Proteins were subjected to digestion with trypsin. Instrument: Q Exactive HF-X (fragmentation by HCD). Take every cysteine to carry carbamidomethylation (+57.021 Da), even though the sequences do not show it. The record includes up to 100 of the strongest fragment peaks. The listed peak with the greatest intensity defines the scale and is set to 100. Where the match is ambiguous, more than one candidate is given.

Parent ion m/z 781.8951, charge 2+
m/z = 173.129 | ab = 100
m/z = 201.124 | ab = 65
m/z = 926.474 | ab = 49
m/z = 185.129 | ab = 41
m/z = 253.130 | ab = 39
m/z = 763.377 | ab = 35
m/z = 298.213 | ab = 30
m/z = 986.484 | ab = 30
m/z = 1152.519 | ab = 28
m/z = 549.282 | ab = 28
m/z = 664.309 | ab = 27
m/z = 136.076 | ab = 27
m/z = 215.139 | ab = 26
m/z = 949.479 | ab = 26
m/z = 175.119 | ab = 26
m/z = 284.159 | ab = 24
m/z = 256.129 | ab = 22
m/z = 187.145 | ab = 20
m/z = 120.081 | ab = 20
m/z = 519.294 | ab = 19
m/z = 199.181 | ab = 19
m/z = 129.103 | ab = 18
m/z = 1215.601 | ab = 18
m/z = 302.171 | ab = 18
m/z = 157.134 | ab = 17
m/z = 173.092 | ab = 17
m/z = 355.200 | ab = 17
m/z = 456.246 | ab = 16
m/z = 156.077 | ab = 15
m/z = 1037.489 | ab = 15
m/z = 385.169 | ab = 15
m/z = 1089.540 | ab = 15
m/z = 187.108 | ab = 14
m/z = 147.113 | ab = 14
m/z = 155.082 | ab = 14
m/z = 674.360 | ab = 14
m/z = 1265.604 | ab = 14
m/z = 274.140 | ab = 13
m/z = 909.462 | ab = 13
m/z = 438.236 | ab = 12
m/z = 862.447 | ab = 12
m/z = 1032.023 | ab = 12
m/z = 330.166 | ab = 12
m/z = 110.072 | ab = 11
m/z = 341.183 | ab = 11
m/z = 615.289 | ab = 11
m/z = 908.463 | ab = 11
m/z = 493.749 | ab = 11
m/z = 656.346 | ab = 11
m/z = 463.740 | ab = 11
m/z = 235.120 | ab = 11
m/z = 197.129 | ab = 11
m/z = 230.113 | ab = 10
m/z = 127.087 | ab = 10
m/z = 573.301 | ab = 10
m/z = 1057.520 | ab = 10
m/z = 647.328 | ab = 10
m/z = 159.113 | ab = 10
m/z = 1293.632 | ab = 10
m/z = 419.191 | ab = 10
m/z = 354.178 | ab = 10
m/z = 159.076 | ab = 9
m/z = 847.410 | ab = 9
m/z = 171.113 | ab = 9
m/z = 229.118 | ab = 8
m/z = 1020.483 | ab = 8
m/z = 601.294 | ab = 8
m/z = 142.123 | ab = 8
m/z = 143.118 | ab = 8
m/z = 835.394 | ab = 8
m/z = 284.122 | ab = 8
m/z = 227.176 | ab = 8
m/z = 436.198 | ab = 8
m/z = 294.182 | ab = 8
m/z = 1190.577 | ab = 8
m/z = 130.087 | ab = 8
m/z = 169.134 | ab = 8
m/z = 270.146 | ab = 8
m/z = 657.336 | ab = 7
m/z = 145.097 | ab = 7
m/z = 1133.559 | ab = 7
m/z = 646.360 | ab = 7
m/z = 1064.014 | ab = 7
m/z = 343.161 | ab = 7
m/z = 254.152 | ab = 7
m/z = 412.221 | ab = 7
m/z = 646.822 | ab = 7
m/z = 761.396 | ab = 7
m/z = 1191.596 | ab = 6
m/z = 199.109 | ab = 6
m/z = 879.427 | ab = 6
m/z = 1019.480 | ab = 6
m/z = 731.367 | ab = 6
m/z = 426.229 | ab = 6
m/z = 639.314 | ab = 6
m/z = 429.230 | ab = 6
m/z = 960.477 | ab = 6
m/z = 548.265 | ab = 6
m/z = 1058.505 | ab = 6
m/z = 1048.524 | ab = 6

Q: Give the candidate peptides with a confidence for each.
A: {"SITATYPTLNFTPH": "secure"}

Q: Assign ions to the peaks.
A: 173.129: a2, 201.124: b2, 926.474: y8, 253.130: y2, 136.076: immonium Y, 284.159: b3-H2O, 256.129: int TAT-H2O, 120.081: immonium F, 302.171: b3, 355.200: b4-H2O, 456.246: b5-H2O, 156.077: y1, 1089.540: y9, 274.140: int TAT, 909.462: y8-H2O isotope, 110.072: immonium H, 615.289: y5, 908.463: y8-H2O, 463.740: y8++, 235.120: y2-H2O, 573.301: int PTLNF, 1293.632: b12-NH3, 354.178: y3, 1190.577: y10, 1191.596: b11-H2O

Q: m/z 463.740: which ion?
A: The m/z 463.740 peak is y8++, meaning the last 8 residues (PTLNFTPH), charge 2+.

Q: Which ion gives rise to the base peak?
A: Assignment for m/z 173.129: a2, i.e. the first 2 residues (SI), charge 1+, minus CO.

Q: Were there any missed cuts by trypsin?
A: The peptide contains none.

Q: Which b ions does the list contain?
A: b2 and b3.